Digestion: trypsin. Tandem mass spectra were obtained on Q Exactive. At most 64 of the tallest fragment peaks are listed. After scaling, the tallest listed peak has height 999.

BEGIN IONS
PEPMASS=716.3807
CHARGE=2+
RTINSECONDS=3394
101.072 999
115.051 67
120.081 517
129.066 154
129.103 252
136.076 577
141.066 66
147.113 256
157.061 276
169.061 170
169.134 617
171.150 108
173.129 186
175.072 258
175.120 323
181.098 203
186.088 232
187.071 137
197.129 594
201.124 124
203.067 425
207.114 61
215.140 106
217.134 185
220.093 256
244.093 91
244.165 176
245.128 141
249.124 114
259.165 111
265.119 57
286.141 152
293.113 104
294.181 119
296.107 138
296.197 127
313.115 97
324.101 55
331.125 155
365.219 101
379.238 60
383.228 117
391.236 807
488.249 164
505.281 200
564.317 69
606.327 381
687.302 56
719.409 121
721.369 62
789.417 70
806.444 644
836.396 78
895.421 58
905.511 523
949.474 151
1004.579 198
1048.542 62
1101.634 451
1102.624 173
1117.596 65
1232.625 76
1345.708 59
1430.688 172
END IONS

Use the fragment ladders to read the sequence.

Neutral precursor mass: 1430.747 Da, from m/z 716.3807 at charge 2+.

Starting from water plus a proton (19.018), the y series reads from the C-terminus:
y1 147.113: +128.095 = K
y2 294.181: +147.068 = F
y3 391.236: +97.055 = P
y4 505.281: +114.045 = N
y5 606.327: +101.046 = T
y6 719.409: +113.082 = L/I
y7 806.444: +87.035 = S
y8 905.511: +99.067 = V
y9 1004.579: +99.068 = V
y10 1101.634: +97.055 = P
From: last y ion; to: whole peptide (MH+); difference: 330.12 = residues not identified by this step

b-ion ladder, read starting at the N-terminus, from a single proton (1.007):
b2 203.067: +202.060 = a gap that could be A + M, or D + S
b3 331.125: +128.058 = Q

These steps get as far as {202.060}QPVVSLTNPFK, leaving the gaps open. Read L as L or I.

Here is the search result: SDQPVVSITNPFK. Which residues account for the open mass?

SD weighs 202.059, for the gap of 202.060.
The peptide's calculated mass is 1430.741 Da.

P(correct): 99%
Labelled peaks: immonium Q (101.072), y3+ (391.236), y7+ (806.444), y8+ (905.511), immonium F (120.081), y10+ (1101.634), b2+ (203.067), y5+ (606.327), a2+ (175.072), y1+ (147.113), y1-H2O+ (129.103), y4+ (505.281), y9+ (1004.579), y4-NH3+ (488.249), b3+ (331.125), internal PVV (296.197), y6+ (719.409), y2+ (294.181), internal PVVS (383.228), b3-H2O+ (313.115), y7-NH3+ (789.417)